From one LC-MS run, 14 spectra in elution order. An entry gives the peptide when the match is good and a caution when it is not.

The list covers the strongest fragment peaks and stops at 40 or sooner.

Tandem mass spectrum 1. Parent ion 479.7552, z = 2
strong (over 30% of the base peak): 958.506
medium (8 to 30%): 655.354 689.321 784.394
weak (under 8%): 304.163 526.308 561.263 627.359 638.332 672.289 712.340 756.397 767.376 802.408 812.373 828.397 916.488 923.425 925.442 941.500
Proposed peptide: IRQQEER
Certainty: fairly high, 85%
Mods: none; Precursor error: -3.5 ppm; Observed mass: 957.496 Da
Matched peaks: 304.16: y2, 561.26: y4, 689.32: y5, 526.31: b4, 655.35: b5, 784.39: b6, 672.29: y5-NH3, 828.40: y6-NH3, 638.33: b5-NH3, 767.38: b6-NH3, 627.36: a5, 756.40: a6, 958.51: parent

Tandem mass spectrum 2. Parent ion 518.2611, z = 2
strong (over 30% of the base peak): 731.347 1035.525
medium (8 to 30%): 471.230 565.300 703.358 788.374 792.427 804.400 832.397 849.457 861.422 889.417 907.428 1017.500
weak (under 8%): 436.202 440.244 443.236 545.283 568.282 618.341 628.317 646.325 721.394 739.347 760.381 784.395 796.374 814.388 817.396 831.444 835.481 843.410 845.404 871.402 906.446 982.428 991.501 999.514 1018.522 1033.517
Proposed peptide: [+27.9949]-GTGARPYTGK
Certainty: medium, 70%
Other possibilities: GT[+27.9949]GARPYTGK - very low, 15%
Protein match: Alanine--tRNA ligase, cytoplasmic (Aars1, Q8BGQ7); Observed mass: 1034.508 Da
Matched peaks for the first candidate: 565.30: y5, 721.39: y6, 792.43: y7, 849.46: y8, 471.23: b5, 568.28: b6, 731.35: b7, 832.40: b8, 889.42: b9, 831.44: y8-H2O, 814.39: b8-H2O, 871.40: b9-H2O, 436.20: b9-H2O(2+), 443.24: a5, 804.40: a8, 861.42: a9, 1035.53: parent

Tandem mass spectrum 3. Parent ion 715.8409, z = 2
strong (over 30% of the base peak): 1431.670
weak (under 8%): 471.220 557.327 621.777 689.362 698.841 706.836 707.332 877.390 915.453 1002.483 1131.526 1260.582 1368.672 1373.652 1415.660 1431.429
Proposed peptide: GLEESPEEEGKAR
Certainty: high, 98%
Mods: none; Precursor error: -0.9 ppm; Protein match: Microtubule-associated protein 1A (Map1a, Q9QYR6); Observed mass: 1429.667 Da
Matched peaks: 689.36: y6, 915.45: y8, 1002.48: y9, 1131.53: y10, 1373.65: y12, 621.78: y11-H2O(2+), 706.84: parent-H2O(2+), 707.33: parent-NH3(2+)

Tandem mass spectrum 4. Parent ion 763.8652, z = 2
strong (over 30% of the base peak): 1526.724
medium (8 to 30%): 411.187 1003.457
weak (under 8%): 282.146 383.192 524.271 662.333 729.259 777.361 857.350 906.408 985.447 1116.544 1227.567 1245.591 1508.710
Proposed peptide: [-18.0106]-EGLELPEDEEEKK
Certainty: medium, 70%
Observed mass: 1525.716 Da
Matched peaks: 662.33: y5, 777.36: y6, 906.41: y7, 1003.46: y8, 1116.54: y9, 1245.59: y10, 282.15: b3, 411.19: b4, 524.27: b5, 985.45: y8-H2O, 1227.57: y10-H2O, 383.19: a4, 1526.72: parent, 729.26: internal PEDEEE

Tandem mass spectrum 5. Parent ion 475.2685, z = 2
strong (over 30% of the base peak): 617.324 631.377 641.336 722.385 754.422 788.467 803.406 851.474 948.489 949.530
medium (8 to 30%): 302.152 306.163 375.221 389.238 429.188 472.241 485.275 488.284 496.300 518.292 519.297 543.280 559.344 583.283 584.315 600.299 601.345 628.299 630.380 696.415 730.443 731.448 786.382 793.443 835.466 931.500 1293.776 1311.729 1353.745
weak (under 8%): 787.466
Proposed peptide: [+27.9949]-KYAGLLEK
Certainty: very low, 25%
Other possibilities: K[+27.9949]YAGLLEK - very low, 5%; FATAAVIEK - very low, 5%
Observed mass: 948.522 Da
Matched peaks for the first candidate: 389.24: y3, 559.34: y5, 630.38: y6, 793.44: y7, 302.15: b2-H2O, 949.53: parent

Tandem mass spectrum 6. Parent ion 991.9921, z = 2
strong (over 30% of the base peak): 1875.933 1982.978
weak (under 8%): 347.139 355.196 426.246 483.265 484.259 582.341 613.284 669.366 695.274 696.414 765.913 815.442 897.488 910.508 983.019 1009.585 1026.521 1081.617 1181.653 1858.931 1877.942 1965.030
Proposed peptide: [+27.9949]-VNLEESTGVENSPAGARPK
Certainty: very low, 35%
Observed mass: 1981.970 Da
Matched peaks: 696.41: y7, 897.49: y9, 1026.52: y10, 355.20: b3, 613.28: b5, 582.34: y6-NH3, 1982.98: parent

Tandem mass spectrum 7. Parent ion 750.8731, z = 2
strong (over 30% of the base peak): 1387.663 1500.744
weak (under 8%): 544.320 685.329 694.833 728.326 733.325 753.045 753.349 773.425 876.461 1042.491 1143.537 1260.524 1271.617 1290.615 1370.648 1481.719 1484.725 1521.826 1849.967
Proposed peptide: LPFTD[-18.0106]GDTQQLQR
Certainty: low, 40%
Other possibilities: LPFTDGD[-18.0106]TQQLQR - low, 40%
Protein match: Rap1 GTPase-activating protein 2 (Rap1gap2, Q5SVL6); Observed mass: 1499.732 Da
Matched peaks for the first candidate: 544.32: y4, 773.43: y6, 1042.49: y9, 1143.54: y10, 1290.62: y11, 1387.66: y12, 728.33: b7, 1370.65: y12-NH3, 685.33: y12-H2O(2+), 1500.74: parent

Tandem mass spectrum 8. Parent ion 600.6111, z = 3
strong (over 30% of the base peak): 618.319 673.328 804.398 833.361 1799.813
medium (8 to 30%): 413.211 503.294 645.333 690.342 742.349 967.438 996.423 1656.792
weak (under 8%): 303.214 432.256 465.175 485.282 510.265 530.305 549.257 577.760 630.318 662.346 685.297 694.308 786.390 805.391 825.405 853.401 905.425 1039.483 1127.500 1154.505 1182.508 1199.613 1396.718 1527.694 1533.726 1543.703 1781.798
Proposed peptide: [+27.9949]-DIRPYC[+57.0215]YWDAEKR
Certainty: fairly high, 85%
Mods: formylation on the N-terminus and carbamidomethylation on C6; Precursor error: +1.0 ppm; Protein match: Aspartate aminotransferase, cytoplasmic (Got1, P05201); Observed mass: 1798.811 Da
Matched peaks: 303.21: y2, 432.26: y3, 503.29: y4, 618.32: y5, 804.40: y6, 1127.50: y8, 694.31: y10(2+), 1543.70: y11, 1656.79: y12, 413.21: b3, 510.27: b4, 673.33: b5, 833.36: b6, 996.42: b7, 1182.51: b8, 485.28: y4-H2O, 786.39: y6-H2O, 685.30: y10-H2O(2+), 645.33: a5, 1154.51: a8, 1799.81: parent, 465.18: internal YWD, 530.31: internal IRPY

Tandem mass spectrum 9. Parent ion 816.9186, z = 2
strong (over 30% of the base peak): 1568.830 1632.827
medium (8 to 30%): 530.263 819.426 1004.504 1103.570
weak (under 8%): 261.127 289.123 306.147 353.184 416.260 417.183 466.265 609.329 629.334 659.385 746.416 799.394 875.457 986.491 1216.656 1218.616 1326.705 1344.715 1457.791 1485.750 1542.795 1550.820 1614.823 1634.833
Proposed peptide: [+27.9949]-M[+15.9949]LQLVEESKDAGIR
Certainty: fairly high, 90%
Mods: formylation on the N-terminus and oxidation on M1; Precursor error: +2.3 ppm; Protein match: Synaptosomal-associated protein 25 (Snap25, P60879); Observed mass: 1631.823 Da
Matched peaks: 416.26: y4, 659.39: y6, 746.42: y7, 875.46: y8, 1004.50: y9, 1103.57: y10, 1216.66: y11, 1344.72: y12, 1457.79: y13, 289.12: b2, 417.18: b3, 530.26: b4, 629.33: b5, 986.49: y9-H2O, 1326.71: y12-H2O, 353.18: b3-CH4SO, 466.27: b4-CH4SO, 261.13: a2, 1632.83: parent

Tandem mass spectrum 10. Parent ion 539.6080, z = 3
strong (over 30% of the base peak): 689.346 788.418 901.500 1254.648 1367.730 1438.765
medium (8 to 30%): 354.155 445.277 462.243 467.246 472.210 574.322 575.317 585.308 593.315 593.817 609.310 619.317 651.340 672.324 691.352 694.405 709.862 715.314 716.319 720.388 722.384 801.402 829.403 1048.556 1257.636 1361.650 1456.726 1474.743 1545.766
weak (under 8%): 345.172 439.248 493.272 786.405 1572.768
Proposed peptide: AALC[+57.0215]H[+15.9949]FIVDELNAK
Certainty: low, 55%
Observed mass: 1615.802 Da
Matched peaks: 445.28: y4, 574.32: y5, 689.35: y6, 345.17: y6(2+), 788.42: y7, 901.50: y8, 1048.56: y9, 1361.65: y11, 1474.74: y12, 1545.77: y13, 716.32: b6, 829.40: b7, 672.32: y6-NH3, 1456.73: y12-H2O

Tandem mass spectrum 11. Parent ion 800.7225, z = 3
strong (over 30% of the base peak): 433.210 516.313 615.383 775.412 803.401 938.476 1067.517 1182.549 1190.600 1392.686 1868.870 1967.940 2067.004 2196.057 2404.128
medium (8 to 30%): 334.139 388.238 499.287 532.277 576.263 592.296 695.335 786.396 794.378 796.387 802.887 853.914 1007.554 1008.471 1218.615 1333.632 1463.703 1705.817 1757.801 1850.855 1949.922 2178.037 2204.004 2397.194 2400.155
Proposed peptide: unidentified
Observed mass: 2399.146 Da

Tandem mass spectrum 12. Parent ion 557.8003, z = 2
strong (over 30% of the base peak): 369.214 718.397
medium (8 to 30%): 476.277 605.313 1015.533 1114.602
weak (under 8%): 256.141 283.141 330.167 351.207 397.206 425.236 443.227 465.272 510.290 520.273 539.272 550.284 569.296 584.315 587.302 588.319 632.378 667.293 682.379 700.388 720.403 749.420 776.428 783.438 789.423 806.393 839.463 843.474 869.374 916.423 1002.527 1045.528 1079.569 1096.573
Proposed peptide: VD[-18.0106]SLLESLEK
Certainty: low, 55%
Other possibilities: VDS[-18.0106]LLESLEK - very low, 35%
Protein match: Heterogeneous nuclear ribonucleoproteins C1/C2 (Hnrnpc, Q9Z204); Observed mass: 1113.586 Da
Matched peaks for the first candidate: 476.28: y4, 605.31: y5, 718.40: y6, 1015.53: y9, 397.21: b4, 510.29: b5, 839.46: b8, 587.30: y5-H2O, 700.39: y6-H2O, 369.21: a4, 1114.60: parent, 330.17: internal LES

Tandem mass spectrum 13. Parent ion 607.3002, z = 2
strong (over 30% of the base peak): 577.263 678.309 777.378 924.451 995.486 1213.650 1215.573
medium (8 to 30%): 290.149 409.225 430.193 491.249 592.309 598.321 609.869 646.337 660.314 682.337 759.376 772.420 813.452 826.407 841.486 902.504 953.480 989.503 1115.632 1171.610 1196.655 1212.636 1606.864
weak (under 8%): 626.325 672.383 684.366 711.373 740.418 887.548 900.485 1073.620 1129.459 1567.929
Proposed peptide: AFAFVTFAD[-18.0106]DK
Certainty: low, 45%
Other possibilities: AFAFVTFADD[-18.0106]K - low, 45%
Protein match: TAR DNA-binding protein 43 (Tardbp, Q921F2); Observed mass: 1212.586 Da
Matched peaks for the first candidate: 430.19: y4, 577.26: y5, 678.31: y6, 777.38: y7, 924.45: y8, 995.49: y9, 290.15: b3, 759.38: y7-H2O

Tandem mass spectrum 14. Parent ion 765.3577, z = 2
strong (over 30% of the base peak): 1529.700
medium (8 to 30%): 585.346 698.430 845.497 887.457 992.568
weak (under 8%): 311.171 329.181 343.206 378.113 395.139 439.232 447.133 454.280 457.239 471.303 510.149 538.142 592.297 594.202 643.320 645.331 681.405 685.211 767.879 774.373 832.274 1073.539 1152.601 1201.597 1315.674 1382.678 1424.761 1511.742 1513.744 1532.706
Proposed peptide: C[+39.9949]AYC[+57.0215]FFLNPARK
Certainty: medium, 75%
Observed mass: 1528.701 Da
Matched peaks: 471.30: y4, 585.35: y5, 698.43: y6, 845.50: y7, 992.57: y8, 1152.60: y9, 378.11: b3, 538.14: b4, 685.21: b5, 832.27: b6, 454.28: y4-NH3, 681.41: y6-NH3, 510.15: a4, 1529.70: parent, 395.14: internal AYC[+57.0215]

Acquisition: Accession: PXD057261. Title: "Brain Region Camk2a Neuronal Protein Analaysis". Derived from Mus musculus. Experimental condition: extract: BONCAT-labelled protein enrichment (DBCO beads). Enzyme: trypsin. For these measurements the instrument was timsTOF Pro.